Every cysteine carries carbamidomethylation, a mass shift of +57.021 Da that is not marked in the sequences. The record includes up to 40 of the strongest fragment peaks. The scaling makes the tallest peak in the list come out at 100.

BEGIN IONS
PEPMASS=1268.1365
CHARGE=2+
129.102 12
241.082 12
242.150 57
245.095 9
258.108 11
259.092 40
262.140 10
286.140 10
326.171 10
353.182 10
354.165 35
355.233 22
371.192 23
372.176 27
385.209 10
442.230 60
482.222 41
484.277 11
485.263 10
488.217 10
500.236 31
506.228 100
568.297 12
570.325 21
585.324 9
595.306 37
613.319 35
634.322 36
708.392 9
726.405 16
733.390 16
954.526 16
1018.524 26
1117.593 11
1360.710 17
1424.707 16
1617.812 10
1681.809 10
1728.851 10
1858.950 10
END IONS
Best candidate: EELQLLQEQGSYVGEVVKPM[+15.9949]DK [firm, 99%]
Mods: oxidation on M20
Formula: C110H179N27O39S
Matched intensity: 95%
Backbone bonds with an ion: 13 of 21
Stretches of unproven order: E8-Q9, G10-Y12, G14-V16, P19-M20, D21-K22
Identified fragments: y1-H2O = 129.102, b2-H2O = 241.082, internal LQ = 242.150, internal PM[+15.9949] = 245.095, internal QE = 258.108, b2 = 259.092, y2 = 262.140, internal VGE = 286.140, internal ELQ-H2O = 353.182, b3-H2O = 354.165, internal LQL = 355.233, internal ELQ = 371.192, b3 = 372.176, internal VGEV = 385.209, y4-CH4SO = 442.230, b4-H2O = 482.222, internal ELQL = 484.277, y4-H2O = 488.217, b4 = 500.236, y4 = 506.228, y5-CH4SO = 570.325, a5 = 585.324, b5-H2O = 595.306, b5 = 613.319, y5 = 634.322, b6-H2O = 708.392, b6 = 726.405, y6 = 733.390, y9-CH4SO = 954.526, y9 = 1018.524, y10 = 1117.593, y13-CH4SO = 1360.710, y13 = 1424.707, y15-CH4SO = 1617.812, y15 = 1681.809, y17-CH4SO = 1858.950

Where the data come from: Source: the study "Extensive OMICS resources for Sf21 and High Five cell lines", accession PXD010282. The study's record names Spodoptera frugiperda and Trichoplusia ni. The sample: strain: Sf21; material: cells; extract: tryptic peptides, high pH reversed-phase prefractionated; method: MaxQuant Andromeda peak list, HCD FTMS. Proteins were digested with trypsin. Multiply charged fragments may be listed at their singly charged m/z, since the data were charge-deconvoluted.